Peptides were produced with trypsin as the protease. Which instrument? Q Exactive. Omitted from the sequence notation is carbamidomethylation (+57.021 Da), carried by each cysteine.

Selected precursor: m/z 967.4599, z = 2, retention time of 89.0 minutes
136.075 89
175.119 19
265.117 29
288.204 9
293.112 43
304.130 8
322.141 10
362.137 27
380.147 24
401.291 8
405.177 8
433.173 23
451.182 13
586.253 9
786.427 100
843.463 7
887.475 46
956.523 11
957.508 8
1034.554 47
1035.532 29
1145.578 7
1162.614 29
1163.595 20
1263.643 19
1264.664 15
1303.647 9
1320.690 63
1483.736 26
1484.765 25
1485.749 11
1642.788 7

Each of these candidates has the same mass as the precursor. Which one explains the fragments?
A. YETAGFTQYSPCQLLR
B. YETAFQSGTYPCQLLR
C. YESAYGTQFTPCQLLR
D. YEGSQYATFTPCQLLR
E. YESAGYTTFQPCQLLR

Best fit: C

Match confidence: confident, 99%
Ion assignments: 175.119 -> y1 +R, 288.204 -> y2 +L, 401.291 -> y3 +L, 786.427 -> y6 +PCQ, 887.475 -> y7 +T, 1034.554 -> y8 +F, 1162.614 -> y9 +Q, 1263.643 -> y10 +T, 1320.690 -> y11 +G, 1483.736 -> y12 +Y, 293.112 -> b2 +YE, 380.147 -> b3 +S, 451.182 -> b4 +A, 1145.578 -> y9-NH3, 1303.647 -> y11-NH3, 362.137 -> b3-H2O, 433.173 -> b4-H2O, 265.117 -> a2, 304.130 -> int(SAY-H2O), 322.141 -> int(SAY), 136.075 -> imm(Y)